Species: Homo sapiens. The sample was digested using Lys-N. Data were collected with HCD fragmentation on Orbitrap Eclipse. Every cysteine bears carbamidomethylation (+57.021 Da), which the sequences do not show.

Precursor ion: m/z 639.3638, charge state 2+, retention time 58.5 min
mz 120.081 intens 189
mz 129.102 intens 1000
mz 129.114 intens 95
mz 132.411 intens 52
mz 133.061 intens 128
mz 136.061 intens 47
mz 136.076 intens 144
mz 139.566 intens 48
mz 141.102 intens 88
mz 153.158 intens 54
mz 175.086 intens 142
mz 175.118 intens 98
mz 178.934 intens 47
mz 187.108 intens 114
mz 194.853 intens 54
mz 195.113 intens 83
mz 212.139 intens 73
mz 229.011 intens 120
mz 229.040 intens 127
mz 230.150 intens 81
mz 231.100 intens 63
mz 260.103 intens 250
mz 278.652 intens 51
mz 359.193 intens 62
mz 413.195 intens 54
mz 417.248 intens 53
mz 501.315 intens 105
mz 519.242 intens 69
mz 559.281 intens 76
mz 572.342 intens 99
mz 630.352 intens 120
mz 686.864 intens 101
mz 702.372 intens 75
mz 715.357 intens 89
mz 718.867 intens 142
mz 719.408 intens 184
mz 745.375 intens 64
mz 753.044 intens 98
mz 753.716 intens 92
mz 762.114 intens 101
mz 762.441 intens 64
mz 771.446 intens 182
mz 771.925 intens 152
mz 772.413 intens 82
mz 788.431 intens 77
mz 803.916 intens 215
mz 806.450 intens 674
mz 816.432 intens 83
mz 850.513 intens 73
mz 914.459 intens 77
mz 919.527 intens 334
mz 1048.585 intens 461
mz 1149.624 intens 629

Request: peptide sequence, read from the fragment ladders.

Precursor m/z 639.3638 at 2+ works out to 1276.713 Da neutral mass.

Start at 19.018 (water plus a proton) and follow the y series from the C-terminus:
y1 175.118: +156.100 = R
y? 501.315: +326.197 = an unresolved gap
y? 572.342: +71.027 = A
y? 719.408: +147.066 = F
y? 806.450: +87.042 = S
y? 919.527: +113.077 = L/I
y? 1048.585: +129.058 = E
y? 1149.624: +101.039 = T
How far from the last y ion to MH+? 128.10 = K

For the b series, read from the N-terminus and start from a proton (1.007):
b2 230.150: +229.143 = a gap that may be K + T (this step gives no order)
b3 359.193: +129.043 = E

That gives KTELSFA[gap 326.197]R; these steps do not settle the rest. Each L may be isoleucine.

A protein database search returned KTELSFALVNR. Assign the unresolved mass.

LVN accounts for the 326.197 gap (calc. 326.195).
Total: 1276.714 Da calculated, 1276.713 Da from the precursor.

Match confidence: confident, 99%
Fragment assignments: 120.08 (imm. F), 129.11 (imm. R), 175.12 (y1), 212.14 (b2-H2O), 230.15 (b2), 359.19 (b3), 501.32 (y4), 572.34 (y5), 630.35 (precursor-H2O++), 719.41 (y6), 788.43 (y7-H2O), 806.45 (y7), 919.53 (y8), 1048.59 (y9), 1149.62 (y10)